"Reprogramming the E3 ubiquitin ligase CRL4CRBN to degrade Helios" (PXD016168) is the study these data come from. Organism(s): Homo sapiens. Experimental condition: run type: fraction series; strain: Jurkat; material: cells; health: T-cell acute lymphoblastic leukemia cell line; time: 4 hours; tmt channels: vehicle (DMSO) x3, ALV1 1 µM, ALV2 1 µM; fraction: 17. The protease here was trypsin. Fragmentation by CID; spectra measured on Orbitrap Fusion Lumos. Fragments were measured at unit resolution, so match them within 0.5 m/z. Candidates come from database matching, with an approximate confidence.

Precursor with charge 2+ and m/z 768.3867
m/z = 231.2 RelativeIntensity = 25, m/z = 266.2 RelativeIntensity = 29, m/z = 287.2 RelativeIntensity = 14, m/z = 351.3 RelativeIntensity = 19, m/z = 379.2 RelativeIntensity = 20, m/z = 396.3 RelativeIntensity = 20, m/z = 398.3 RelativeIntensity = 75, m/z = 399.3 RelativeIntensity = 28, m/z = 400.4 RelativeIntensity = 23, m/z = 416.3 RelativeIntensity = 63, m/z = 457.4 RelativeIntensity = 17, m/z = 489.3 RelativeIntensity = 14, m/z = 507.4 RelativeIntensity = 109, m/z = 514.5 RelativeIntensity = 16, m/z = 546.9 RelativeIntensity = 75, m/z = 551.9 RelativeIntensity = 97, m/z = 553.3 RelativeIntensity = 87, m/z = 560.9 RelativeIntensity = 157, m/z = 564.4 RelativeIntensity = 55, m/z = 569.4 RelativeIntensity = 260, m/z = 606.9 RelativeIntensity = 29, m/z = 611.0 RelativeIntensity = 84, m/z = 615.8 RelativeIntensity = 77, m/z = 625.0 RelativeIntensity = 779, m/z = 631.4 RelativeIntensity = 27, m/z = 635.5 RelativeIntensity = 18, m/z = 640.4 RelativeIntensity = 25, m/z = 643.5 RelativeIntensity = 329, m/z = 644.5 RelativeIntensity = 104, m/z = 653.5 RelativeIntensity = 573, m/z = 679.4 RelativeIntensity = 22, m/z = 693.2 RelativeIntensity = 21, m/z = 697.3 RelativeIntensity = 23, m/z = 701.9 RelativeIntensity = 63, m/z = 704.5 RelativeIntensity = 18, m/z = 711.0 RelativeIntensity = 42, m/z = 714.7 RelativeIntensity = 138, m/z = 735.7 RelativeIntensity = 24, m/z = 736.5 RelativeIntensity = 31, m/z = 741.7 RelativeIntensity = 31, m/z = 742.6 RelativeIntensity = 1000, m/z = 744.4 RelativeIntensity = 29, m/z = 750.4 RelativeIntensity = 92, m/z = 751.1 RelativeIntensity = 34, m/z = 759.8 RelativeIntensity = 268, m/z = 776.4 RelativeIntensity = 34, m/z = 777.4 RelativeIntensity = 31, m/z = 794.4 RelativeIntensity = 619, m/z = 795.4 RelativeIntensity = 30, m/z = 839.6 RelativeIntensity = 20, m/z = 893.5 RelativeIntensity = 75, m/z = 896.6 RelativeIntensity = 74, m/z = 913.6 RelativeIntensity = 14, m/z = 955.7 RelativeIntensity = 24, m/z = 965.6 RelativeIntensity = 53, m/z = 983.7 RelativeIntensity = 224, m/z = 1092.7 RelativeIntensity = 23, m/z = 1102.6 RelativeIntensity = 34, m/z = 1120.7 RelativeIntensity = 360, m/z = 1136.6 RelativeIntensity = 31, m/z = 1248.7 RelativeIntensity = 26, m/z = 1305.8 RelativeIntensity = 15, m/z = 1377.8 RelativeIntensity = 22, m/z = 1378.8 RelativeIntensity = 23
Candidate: (+229.16)-GLGGEVPGSHQGPD
Conf.: 99%
Mods: a TMT 6/10/11-plex tag on the N-terminus
Chemical formula: C62[13C]4H103N18[15N]O23
Calculated mass: 1534.7579 Da
Precursor mass error: +0.6 ppm
Intensity explained: 80%
Protein: Transmembrane protein 205 (TMEM205, Q6UW68)
Protein's organism: Homo sapiens
Measured neutral mass: 1534.759 Da
Order taken from the database: G1-L2, P13-D14
Marked peaks: 231.2 (y(2)), 416.3 (y(4)), 553.3 (y(5)), 640.4 (y(6)), 697.3 (y(7)), 794.4 (y(8)), 893.5 (y(9)), 1136.6 (y(12)), 400.4 (b(2)), 457.4 (b(3)), 514.5 (b(4)), 643.5 (b(5)), 742.6 (b(6)), 839.6 (b(7)), 896.6 (b(8)), 983.7 (b(9)), 1120.7 (b(10)), 560.9 (b(10)^2+), 1248.7 (b(11)), 625.0 (b(11)^2+), 1305.8 (b(12)), 653.5 (b(12)^2+), 398.3 (y(4)-H2O), 679.4 (y(7)-H2O), 776.4 (y(8)-H2O), 965.6 (b(9)-H2O), 1102.6 (b(10)-H2O), 551.9 (b(10)-H2O^2+), 714.7 (a(6)), 955.7 (a(9)), 1092.7 (a(10)), 759.8 (p-H2O^2+), 644.5 (b(5) M+1), 795.4 (y(8) M+1)